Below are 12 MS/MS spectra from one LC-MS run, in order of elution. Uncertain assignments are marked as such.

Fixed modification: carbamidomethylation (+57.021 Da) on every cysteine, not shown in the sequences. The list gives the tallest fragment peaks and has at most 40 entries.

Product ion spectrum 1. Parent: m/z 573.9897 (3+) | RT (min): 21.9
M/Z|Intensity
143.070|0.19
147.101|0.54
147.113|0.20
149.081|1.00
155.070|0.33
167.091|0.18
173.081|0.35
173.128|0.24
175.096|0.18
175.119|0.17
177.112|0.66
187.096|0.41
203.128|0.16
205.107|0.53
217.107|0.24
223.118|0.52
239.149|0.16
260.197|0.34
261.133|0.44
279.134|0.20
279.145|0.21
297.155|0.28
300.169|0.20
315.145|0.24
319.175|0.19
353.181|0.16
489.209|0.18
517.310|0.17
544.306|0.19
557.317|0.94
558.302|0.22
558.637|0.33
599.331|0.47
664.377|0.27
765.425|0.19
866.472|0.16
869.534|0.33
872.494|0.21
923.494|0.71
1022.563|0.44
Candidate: KFVSHVVGTTFQTIR
Confidence: 99%
Calculated mass: 1718.9468 Da
Cleavages seen: 8 of 14
Species: Drosophila melanogaster
Stretches of unproven order: K1-H5, Q12-I14
Labelled peaks: 923.494 is y8; 599.331 is b5; 1022.563 is y9; 664.377 is y5; 300.169 is b5++; 765.425 is y6; 517.310 is y4; 175.119 is y1; 866.472 is y7

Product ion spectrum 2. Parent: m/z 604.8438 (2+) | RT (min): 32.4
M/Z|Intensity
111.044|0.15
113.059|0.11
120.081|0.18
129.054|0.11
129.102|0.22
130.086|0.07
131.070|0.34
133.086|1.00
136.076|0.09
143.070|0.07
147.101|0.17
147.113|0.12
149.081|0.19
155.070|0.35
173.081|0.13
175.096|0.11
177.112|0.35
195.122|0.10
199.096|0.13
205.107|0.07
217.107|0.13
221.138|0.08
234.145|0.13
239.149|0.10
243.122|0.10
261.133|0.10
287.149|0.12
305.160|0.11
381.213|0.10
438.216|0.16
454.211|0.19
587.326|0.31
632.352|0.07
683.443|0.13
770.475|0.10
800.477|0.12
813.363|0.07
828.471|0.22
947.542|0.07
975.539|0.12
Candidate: RFQLSPVFSK
Confidence: 90%
Calculated mass: 1207.6713 Da
Cleavages seen: 4 of 9
Species: Drosophila melanogaster
Stretches of unproven order: R1-S5, P6-V7
Labelled peaks: 129.102 is y1-H2O; 828.471 is b7; 120.081 is imm. F; 234.145 is y2; 287.149 is b2-NH3; 147.113 is y1; 975.539 is b8; 800.477 is a7; 381.213 is y3; 632.352 is b5; 947.542 is a8; 130.086 is y1-NH3

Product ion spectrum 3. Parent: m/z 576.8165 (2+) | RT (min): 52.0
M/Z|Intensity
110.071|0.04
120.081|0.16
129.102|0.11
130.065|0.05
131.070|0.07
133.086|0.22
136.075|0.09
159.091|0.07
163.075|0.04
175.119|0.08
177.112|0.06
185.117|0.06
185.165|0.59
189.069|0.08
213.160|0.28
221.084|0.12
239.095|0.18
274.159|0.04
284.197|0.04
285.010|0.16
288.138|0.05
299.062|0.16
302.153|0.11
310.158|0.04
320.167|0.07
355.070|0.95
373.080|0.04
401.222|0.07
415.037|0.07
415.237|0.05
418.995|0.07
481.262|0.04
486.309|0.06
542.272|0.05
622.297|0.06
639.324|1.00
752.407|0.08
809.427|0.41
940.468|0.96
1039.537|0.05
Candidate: LVMGLPFYGR
Confidence: 99%
Calculated mass: 1151.6161 Da
Cleavages seen: 7 of 9
Species: Drosophila melanogaster
Stretches of unproven order: F7-G9
Labelled peaks: 639.324 is y5; 940.468 is y8; 185.165 is a2; 809.427 is y7; 213.160 is b2; 120.081 is imm. F; 302.153 is MGL internal; 136.075 is imm. Y; 175.119 is y1; 189.069 is MG internal; 752.407 is y6; 401.222 is b4; 320.167 is y5++; 622.297 is y5-NH3; 1039.537 is y9; 542.272 is y4; 288.138 is VMG internal

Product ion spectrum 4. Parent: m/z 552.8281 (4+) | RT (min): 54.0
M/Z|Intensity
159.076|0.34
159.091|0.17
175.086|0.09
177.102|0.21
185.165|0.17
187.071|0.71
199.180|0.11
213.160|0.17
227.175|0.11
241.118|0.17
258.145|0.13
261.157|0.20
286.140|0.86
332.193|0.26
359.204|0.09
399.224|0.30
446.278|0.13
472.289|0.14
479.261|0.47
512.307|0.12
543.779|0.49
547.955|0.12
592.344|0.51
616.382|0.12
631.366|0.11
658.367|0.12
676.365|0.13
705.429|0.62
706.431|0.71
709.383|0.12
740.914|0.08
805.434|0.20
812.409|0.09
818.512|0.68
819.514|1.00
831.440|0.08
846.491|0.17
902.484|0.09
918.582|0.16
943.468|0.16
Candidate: GFKLVALKFTWASKELLEK
Confidence: 90%
Calculated mass: 2207.2718 Da
Cleavages seen: 5 of 18
Species: Drosophila melanogaster
Stretches of unproven order: G1-L4, V5-A6, L7-K8, F9-A12, S13-K14, E15-K19
Labelled peaks: 177.102 is a2; 159.091 is imm. W; 846.491 is y7; 258.145 is y2-H2O; 676.365 is y11++; 446.278 is b4; 616.382 is b6; 631.366 is y5
Likely co-fragmented peptide: DAVLLIFANK [z=2] - 187.071 is b2; 261.157 is y2; 286.140 is b3; 332.193 is y3; 399.224 is b4; 479.261 is y4; 512.307 is b5; 592.344 is y5; 705.429 is y6; 818.512 is y7

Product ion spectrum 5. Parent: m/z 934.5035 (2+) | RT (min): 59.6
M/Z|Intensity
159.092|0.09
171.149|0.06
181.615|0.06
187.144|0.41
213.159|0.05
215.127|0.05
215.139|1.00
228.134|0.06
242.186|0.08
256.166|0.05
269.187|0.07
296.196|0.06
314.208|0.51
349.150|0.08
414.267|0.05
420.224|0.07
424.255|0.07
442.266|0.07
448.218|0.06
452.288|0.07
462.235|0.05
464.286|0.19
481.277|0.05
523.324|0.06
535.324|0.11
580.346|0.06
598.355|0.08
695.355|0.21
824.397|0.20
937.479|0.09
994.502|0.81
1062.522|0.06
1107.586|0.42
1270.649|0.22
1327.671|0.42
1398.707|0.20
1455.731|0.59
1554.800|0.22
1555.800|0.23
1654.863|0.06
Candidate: TLVVGAGYIGLECAGFLK
Confidence: 99%
Calculated mass: 1866.9914 Da
Cleavages seen: 13 of 17
Species: Drosophila melanogaster
Stretches of unproven order: T1-L2, G15-K18
Labelled peaks: 215.139 is b2; 994.502 is y9; 1455.731 is y14; 314.208 is b3; 1327.671 is y12; 1107.586 is y10; 187.144 is a2; 1555.800 is y15 iso1; 1554.800 is y15; 1270.649 is y11; 695.355 is y6; 824.397 is y7; 1398.707 is y13; 464.286 is y4; 535.324 is y5; 937.479 is y8; 242.186 is y2-H2O; 349.150 is GAGY internal; 598.355 is b7; 452.288 is b5-H2O; 523.324 is b6-H2O; 296.196 is b3-H2O; 580.346 is b7-H2O; 228.134 is VGA internal; 256.166 is VVG internal; 213.159 is LV internal

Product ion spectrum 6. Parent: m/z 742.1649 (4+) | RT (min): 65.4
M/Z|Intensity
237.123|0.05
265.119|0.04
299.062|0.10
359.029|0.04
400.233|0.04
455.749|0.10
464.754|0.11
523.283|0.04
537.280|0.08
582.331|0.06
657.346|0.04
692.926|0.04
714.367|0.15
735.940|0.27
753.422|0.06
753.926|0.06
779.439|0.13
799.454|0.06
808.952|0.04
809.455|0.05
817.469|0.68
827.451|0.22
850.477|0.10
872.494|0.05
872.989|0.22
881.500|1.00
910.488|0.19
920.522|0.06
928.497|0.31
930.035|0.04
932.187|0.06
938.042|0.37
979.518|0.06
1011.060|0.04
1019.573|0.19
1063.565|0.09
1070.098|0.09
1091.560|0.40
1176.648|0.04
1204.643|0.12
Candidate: TAWRAAGITYIQYSNIAARILRESLK
Confidence: 90%
Calculated mass: 2964.6298 Da
Cleavages seen: 8 of 25
Species: Drosophila melanogaster
Stretches of unproven order: T1-A6, S14-K26
Labelled peaks: 881.500 is y15++; 817.469 is y14++; 1091.560 is b10; 938.042 is y16++; 928.497 is b9; 735.940 is y13++; 872.989 is y15-NH3++; 827.451 is b8; 910.488 is b9-H2O; 1019.573 is y17++; 714.367 is b7; 1204.643 is b11; 464.754 is b9++; 455.749 is b9-H2O++; 1070.098 is y18++; 1063.565 is a10; 537.280 is b10-H2O++; 799.454 is a8; 809.455 is y14-NH3++ iso1; 872.494 is y15-H2O++; 237.123 is TY-CO internal; 808.952 is y14-NH3++; 265.119 is TY internal; 657.346 is b6; 1176.648 is a11; 1011.060 is y17-NH3++

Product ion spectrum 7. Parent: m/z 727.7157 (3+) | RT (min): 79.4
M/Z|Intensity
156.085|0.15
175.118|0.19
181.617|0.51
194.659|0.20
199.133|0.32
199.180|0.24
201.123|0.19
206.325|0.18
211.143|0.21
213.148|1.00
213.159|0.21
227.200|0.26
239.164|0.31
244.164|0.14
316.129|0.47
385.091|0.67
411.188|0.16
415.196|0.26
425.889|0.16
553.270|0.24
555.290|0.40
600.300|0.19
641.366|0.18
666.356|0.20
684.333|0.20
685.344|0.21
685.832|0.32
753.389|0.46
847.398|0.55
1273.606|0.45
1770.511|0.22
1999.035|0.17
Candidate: WEVLIIGPPDTLYEGGFFK
Confidence: 90%
Calculated mass: 2180.1194 Da
Cleavages seen: 8 of 18
Species: Drosophila melanogaster
Stretches of unproven order: W1-E2, I6-G7, P9-L12, G15-K19
Labelled peaks: 847.398 is y7; 316.129 is b2; 1273.606 is y11; 555.290 is y5; 685.832 is y12++; 415.196 is b3; 684.333 is y6; 641.366 is b5; 411.188 is PPDT internal

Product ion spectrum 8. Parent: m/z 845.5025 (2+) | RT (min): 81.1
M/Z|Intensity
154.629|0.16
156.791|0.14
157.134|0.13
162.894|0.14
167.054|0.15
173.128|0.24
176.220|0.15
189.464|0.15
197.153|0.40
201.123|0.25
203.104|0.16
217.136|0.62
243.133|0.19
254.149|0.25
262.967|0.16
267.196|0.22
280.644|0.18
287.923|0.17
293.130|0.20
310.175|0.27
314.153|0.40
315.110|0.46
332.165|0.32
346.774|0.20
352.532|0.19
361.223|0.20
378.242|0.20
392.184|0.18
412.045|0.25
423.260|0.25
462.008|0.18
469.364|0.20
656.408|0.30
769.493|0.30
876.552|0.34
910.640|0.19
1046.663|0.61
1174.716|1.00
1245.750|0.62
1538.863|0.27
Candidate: MLSLAGAGINILLLYK
Confidence: 90%
Calculated mass: 1688.9899 Da
Cleavages seen: 7 of 15
Stretches of unproven order: M1-S3, G6-A7, G8-I9, N10-L13, Y15-K16
Labelled peaks: 1174.716 is y11; 1245.750 is y12; 217.136 is a2; 1046.663 is y9; 314.153 is b3-H2O; 876.552 is y7; 332.165 is b3; 310.175 is y2; 201.123 is LS internal; 423.260 is y3; 173.128 is LS-CO internal

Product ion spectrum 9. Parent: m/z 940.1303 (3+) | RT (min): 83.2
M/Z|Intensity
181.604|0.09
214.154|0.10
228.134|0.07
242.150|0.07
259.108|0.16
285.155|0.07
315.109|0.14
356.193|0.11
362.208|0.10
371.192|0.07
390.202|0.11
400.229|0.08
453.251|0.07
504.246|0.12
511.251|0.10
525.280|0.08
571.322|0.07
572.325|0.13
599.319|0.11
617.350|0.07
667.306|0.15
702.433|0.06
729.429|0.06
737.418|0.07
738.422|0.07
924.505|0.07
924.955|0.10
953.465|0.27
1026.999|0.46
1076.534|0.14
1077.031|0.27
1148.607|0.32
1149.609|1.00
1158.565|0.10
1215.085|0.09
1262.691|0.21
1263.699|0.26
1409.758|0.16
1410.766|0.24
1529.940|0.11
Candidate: [Acetyl]-SFLNYVFGPNLYMEYRGVPEPQR
Confidence: 90%
Calculated mass: 2817.3585 Da
Cleavages seen: 7 of 22
Species: Drosophila melanogaster
Stretches of unproven order: S1-L3, P9-E20, P21-R23
Labelled peaks: 1026.999 is y17++; 1077.031 is y18++ iso1; 953.465 is y16++; 259.108 is b2-H2O; 667.306 is b5; 1076.534 is y18++; 504.246 is b4; 390.202 is b3; 362.208 is a3; 924.955 is y15++; 1215.085 is y20++; 400.229 is y3

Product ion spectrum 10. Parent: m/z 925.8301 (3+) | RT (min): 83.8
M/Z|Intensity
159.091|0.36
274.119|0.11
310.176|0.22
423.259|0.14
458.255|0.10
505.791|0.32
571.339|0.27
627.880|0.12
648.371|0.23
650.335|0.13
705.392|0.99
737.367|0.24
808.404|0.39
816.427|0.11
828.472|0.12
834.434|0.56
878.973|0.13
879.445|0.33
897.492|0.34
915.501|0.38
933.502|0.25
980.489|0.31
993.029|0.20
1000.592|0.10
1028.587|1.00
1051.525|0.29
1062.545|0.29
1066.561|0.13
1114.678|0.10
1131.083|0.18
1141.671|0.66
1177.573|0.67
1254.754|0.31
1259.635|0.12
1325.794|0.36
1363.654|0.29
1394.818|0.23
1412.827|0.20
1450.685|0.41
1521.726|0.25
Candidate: [Gln->pyro-Glu]-QQQDGLGVSPLDSAAALLVDAQKGRVR
Confidence: 60%
Labelled peaks: 1028.587 is y9; 1141.671 is y10; 1325.794 is y12; 505.791 is y9-H2O++; 1254.754 is y11; 571.339 is y10++; 627.880 is y11++

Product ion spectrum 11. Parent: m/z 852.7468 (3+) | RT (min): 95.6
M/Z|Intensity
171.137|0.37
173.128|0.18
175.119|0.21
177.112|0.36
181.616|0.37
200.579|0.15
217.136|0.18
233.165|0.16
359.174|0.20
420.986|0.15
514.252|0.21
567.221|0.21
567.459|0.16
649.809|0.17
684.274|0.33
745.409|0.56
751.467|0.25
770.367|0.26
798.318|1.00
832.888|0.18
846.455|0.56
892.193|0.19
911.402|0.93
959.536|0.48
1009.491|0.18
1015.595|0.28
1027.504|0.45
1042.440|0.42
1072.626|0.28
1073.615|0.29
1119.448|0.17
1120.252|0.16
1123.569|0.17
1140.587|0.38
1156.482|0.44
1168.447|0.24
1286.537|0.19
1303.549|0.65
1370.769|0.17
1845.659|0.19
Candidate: SPENTLQSIGLIFNMLNFDCSR
Confidence: 90%
Calculated mass: 2555.2148 Da
Cleavages seen: 10 of 21
Species: Drosophila melanogaster
Stretches of unproven order: S1-Q7, S8-G10, F18-S21
Labelled peaks: 798.318 is y6; 911.402 is y7; 1303.549 is y10; 1027.504 is b10; 1156.482 is y9; 1042.440 is y8; 1140.587 is b11; 684.274 is y5; 770.367 is b7; 175.119 is y1; 359.174 is NML internal; 1286.537 is y10-NH3; 1009.491 is b10-H2O; 1123.569 is b11-NH3

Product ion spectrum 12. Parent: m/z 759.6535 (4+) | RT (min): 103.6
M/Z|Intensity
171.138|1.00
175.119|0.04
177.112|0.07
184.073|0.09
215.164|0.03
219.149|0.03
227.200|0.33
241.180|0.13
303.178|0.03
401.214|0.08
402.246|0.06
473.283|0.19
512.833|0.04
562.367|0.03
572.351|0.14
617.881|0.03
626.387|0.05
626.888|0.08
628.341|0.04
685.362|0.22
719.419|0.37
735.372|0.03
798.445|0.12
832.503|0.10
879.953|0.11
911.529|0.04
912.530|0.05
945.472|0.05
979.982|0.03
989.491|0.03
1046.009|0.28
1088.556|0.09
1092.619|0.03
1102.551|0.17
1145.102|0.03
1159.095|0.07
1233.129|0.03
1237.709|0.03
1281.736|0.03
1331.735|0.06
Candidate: GPEETLRIVREYESVMSNLIFVAVAGR
Confidence: 90%
Calculated mass: 3034.5910 Da
Cleavages seen: 10 of 26
Species: Drosophila melanogaster
Stretches of unproven order: G1-V15, S17-N18, A25-G26
Labelled peaks: 719.419 is y7; 1046.009 is b18++; 473.283 is y5; 1102.551 is b19++; 572.351 is y6; 879.953 is b15++; 832.503 is y8; 1159.095 is b20++; 402.246 is y4; 945.472 is b16++; 175.119 is y1; 303.178 is y3; 979.982 is b17-H2O++; 735.372 is b19+++

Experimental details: Organism: Drosophila melanogaster. Sample conditions: material: ovary; extract: streptavidin-enriched biotinylated peptides. Digestion enzyme: trypsin. Acquisition details: instrument Orbitrap Eclipse, fragmentation HCD.